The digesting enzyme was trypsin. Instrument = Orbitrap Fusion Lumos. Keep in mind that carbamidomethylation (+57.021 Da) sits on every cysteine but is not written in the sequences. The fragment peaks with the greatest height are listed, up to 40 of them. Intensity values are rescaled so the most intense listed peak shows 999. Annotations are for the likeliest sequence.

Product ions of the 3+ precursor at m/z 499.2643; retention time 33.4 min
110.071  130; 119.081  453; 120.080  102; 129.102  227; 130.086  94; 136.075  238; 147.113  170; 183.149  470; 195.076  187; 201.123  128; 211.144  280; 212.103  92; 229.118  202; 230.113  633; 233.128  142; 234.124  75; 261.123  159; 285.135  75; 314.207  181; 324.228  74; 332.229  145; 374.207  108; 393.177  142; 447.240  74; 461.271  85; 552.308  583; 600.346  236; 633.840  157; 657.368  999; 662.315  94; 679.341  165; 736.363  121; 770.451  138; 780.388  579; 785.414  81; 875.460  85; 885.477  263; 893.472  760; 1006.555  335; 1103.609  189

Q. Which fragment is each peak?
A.
y1: 147.113
y3: 332.229
y4: 461.271
y5: 679.341
y6: 780.388
y7: 893.472
y7 2+: 447.240
y8: 1006.555
y9: 1103.609
y9 2+: 552.308
y10 2+: 633.840
b2: 230.113
b3: 393.177
y1-H2O: 129.102
y1-NH3: 130.086
y5-NH3: 662.315
y7-H2O: 875.460
b2-H2O: 212.103
internal PI-CO: 183.149
internal PI: 211.144
internal YP-CO: 233.128
internal YP: 261.123
internal PIL: 324.228
internal YPI: 374.207
imm Y: 136.075

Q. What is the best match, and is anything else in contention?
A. TQYPILTW(diox)EGKK (fairly high)

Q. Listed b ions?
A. b2 and b3.

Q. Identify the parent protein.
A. Hemin-binding protein (CTM58_03705, A0A2M8TTK8), residues 182 to 193 (shared; other genes: 13).

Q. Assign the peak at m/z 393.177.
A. The peak at m/z 393.177 comes from b3, that is, the first 3 residues (TQY), charge 1+.